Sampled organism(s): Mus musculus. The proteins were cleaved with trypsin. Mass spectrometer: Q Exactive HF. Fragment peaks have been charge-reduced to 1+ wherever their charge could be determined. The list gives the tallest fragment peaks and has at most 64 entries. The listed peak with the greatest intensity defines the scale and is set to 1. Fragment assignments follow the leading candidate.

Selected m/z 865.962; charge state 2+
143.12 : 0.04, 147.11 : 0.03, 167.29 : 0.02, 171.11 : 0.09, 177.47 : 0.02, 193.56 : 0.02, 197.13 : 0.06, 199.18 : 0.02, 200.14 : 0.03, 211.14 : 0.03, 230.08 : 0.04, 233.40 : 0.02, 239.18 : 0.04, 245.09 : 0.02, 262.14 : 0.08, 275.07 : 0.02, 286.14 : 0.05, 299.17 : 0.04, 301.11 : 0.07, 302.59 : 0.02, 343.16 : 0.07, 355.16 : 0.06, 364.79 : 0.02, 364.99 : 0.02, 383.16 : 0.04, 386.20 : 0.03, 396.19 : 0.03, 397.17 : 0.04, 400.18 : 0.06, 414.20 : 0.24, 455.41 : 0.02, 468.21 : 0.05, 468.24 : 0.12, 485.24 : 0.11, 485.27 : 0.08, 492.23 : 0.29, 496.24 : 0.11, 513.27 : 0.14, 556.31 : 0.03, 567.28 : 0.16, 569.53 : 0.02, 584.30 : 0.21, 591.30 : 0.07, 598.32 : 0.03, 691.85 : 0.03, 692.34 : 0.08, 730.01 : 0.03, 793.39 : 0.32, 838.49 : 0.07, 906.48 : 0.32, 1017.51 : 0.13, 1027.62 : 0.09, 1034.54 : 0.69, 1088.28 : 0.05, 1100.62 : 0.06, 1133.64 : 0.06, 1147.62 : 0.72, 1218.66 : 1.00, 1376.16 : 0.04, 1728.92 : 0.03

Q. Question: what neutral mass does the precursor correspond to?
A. 1729.909 Da, obtained as 2 × (m/z − 1.00728).

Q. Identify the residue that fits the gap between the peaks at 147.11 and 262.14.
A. The distance between the peaks is 115.03, which fits the residue mass of aspartate (D), 115.03.

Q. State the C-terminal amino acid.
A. The residue is lysine (K).

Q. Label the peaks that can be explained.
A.
1218.66  y11
1147.62  y10
1034.54  y9
793.39  y7
906.48  y8
492.23  y4
414.20  internal-ADNL
584.30  b6
567.28  b6-NH3
513.27  b5
1017.51  y9-NH3
496.24  b5-NH3
171.11  b2
692.34  y6
262.14  y2
485.27  a5
343.16  internal-DNL
301.11  internal-ADN
591.30  y5
400.18  b4
286.14  b3
230.08  internal-DN
143.12  a2
383.16  b4-NH3
299.17  internal-NLA
147.11  y1
556.31  a6

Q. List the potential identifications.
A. VADNLAIQLTTVTEDK
Posterior probability: 0.99